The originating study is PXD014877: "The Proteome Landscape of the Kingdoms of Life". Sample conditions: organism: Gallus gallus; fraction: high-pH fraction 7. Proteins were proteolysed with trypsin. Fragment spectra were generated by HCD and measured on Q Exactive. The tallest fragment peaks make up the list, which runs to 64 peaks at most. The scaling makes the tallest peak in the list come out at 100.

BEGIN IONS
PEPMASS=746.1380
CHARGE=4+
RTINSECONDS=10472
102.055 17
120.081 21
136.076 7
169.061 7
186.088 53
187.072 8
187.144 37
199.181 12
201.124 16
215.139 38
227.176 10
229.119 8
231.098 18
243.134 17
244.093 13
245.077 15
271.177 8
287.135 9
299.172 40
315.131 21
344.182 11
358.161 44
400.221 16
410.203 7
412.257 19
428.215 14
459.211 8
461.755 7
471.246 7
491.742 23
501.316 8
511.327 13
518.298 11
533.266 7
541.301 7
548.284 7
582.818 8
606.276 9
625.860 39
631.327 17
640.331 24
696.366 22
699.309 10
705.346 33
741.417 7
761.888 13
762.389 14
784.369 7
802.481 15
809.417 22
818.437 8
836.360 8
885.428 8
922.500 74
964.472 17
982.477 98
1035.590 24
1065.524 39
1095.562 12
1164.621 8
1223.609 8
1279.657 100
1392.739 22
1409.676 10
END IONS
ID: ANILVTELFDTELIGEGALPTYEHAHK
Est. probability: 99%
Chemical formula: C135H209N33O43
Precursor error: +1.6 ppm
Intensity explained: 41%
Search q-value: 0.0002
Protein match: Protein arginine N-methyltransferase 7 (PRMT7, Q5ZIB9)
Protein's organism: Gallus gallus
Annotation: Imm-E = 102.06, Imm-F = 120.08, Imm-Y = 136.08, b2-NH3 = 169.06, b2 = 186.09, internal GEG = 244.09, a3 = 271.18, b3 = 299.17, internal GEGA = 315.13, internal TEL = 344.18, b4 = 412.26, internal DTEL = 459.21, y8++ = 491.74, b5 = 511.33, y9++ = 548.28, internal PTYEHA = 699.31, y13++ = 705.35, b7 = 741.42, y14++ = 761.89, y14++ isotope = 762.39, y6 = 784.37, y15++ = 818.44, y7 = 885.43, y8-H2O = 964.47, y8 = 982.48, y9 = 1095.56, y11 = 1223.61, y13 = 1409.68